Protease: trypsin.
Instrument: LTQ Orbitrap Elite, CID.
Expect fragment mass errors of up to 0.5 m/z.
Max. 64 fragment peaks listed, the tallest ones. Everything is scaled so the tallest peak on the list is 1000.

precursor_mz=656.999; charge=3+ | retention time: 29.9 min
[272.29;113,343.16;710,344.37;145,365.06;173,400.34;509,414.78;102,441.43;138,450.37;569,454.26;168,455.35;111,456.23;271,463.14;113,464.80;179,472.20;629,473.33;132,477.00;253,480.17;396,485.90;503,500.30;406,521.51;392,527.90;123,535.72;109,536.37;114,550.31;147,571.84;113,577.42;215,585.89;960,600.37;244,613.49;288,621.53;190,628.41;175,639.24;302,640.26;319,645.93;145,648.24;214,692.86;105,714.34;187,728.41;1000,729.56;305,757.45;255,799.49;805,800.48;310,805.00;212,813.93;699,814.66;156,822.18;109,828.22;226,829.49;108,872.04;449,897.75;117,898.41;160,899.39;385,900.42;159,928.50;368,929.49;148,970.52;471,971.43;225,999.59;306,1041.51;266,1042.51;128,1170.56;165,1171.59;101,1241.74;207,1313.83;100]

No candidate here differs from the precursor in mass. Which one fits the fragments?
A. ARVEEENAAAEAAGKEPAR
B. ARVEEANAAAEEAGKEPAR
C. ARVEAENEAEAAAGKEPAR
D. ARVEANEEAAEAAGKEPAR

ARVEEENAAAEAAGKEPAR (A).

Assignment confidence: confident
Ion assignments:
  728.41 y7+
  585.89 b11++
  799.49 y8+
  343.16 y3+
  813.93 b16++
  472.20 y4+
  450.37 b8++
  400.34 y8++
  485.90 b9++
  970.52 b9+
  500.30 y10++
  521.51 b10++
  899.39 b8+
  928.50 y9+
  800.48 y8+ iso1
  999.59 y10+
  729.56 y7+ iso1
  456.23 b4+
  1041.51 b10+
  757.45 y15++
  600.37 y5+
  971.43 b9+ iso1
  805.00 b16-H2O++
  621.53 b12++
  714.34 b6+
  464.80 y9++
  628.41 y13++
  454.26 y4-H2O+
  1170.56 b11+
  898.41 b18++
  900.42 b8+ iso1
  929.49 y9+ iso1
  473.33 y4+ iso1
  1042.51 b10+ iso1
  535.72 y11++
  822.18 y16++
  692.86 y14++
  414.78 b7++
  1171.59 b11+ iso1